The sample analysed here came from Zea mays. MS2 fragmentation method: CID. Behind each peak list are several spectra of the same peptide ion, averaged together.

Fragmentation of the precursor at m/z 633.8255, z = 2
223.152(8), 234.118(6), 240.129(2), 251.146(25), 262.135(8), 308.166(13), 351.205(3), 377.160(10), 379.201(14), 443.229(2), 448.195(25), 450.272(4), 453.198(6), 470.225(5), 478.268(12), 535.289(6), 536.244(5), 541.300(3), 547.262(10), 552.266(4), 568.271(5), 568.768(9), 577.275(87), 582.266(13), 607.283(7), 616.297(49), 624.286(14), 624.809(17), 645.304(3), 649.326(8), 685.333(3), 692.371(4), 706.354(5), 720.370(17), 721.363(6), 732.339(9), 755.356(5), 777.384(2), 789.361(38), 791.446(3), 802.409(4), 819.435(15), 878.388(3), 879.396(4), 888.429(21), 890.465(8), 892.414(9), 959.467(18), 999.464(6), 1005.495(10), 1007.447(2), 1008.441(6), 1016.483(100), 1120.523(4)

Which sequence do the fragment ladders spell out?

The precursor sits at m/z 633.8255 with charge 2+, so the neutral mass is 1265.636 Da.

For the y series, read from the C-terminus and start from water plus a proton (19.018):
y2 262.135: +243.117 = a mass that would fit D + K, or G + W, or R + S
y3 377.160: +115.025 = D
y4 448.195: +71.035 = A
y5 547.262: +99.067 = V
y7 732.339: +185.077 = a mass that would fit A + N, or G + Q
y8 789.361: +57.022 = G
y9 888.429: +99.068 = V
y10 959.467: +71.038 = A
y11 1016.483: +57.016 = G
From the last y ion to the whole peptide (MH+): 250.16 = a mass that would fit H + L/I

The b series goes from the N-terminus, and its starting value is a proton (1.007):
b2 251.146: +250.139 = a mass that would fit H + L/I
b3 308.166: +57.020 = G
b4 379.201: +71.035 = A
b5 478.268: +99.067 = V
b6 535.289: +57.021 = G
b7 649.326: +114.037 = N
b8 720.370: +71.044 = A
b9 819.435: +99.065 = V
b10 890.465: +71.030 = A
b11 1005.495: +115.030 = D
b12 1120.523: +115.028 = D
MH+ less water exceeds the last b ion by 128.11, corresponding to K

These steps get as far as [250.139]GAVGNAVADDK, leaving the gaps open.

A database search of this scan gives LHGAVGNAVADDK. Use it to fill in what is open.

Gap 250.139 -> LH (250.143)
Total: 1265.636 Da calculated, 1265.636 Da from the precursor.

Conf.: 99%
Fragment ions:
m/z 262.135: y2
m/z 377.160: y3
m/z 448.195: y4
m/z 547.262: y5
m/z 732.339: y7
m/z 789.361: y8
m/z 888.429: y9
m/z 959.467: y10
m/z 1016.483: y11
m/z 577.275: y12^2
m/z 251.146: b2
m/z 308.166: b3
m/z 379.201: b4
m/z 478.268: b5
m/z 535.289: b6
m/z 649.326: b7
m/z 720.370: b8
m/z 819.435: b9
m/z 890.465: b10
m/z 1005.495: b11
m/z 1120.523: b12
m/z 999.464: y11-NH3
m/z 568.271: y12-H2O^2
m/z 802.409: b9-NH3
m/z 223.152: a2
m/z 351.205: a4
m/z 450.272: a5
m/z 692.371: a8
m/z 791.446: a9
m/z 624.809: prec-H2O^2
m/z 721.363: b8 13C